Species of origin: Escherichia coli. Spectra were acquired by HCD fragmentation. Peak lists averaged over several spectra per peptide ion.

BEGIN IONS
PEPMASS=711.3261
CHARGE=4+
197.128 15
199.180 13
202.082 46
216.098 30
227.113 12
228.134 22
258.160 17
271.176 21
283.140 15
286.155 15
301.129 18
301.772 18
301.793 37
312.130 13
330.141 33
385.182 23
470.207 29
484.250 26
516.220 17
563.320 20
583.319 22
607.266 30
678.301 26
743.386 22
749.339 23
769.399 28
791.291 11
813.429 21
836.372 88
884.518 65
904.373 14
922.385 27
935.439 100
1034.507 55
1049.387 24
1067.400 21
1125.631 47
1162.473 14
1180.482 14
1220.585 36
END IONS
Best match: NSGYHFC[+57.0215]GGSLINSQWVVSAAHC[+57.0215]YK (0.90)
Chemical formula: C125H180N36O37S2; Calculated monoisotopic mass: 2841.2752 Da; Cleavages seen: 11 of 24
Peak assignments: 470.21 [y3], 607.27 [y4], 678.30 [y5], 749.34 [y6], 836.37 [y7], 935.44 [y8], 1034.51 [y9], 1220.59 [y10], 202.08 [b2], 1067.40 [b10], 1180.48 [b11], 1049.39 [b10-H2O], 1162.47 [b11-H2O], 216.10 [internal SQ], 228.13 [internal IN], 258.16 [internal WV-CO], 286.16 [internal WV], 301.13 [internal YH], 312.13 [internal NSQ-H2O], 330.14 [internal NSQ], 516.22 [internal NSQW]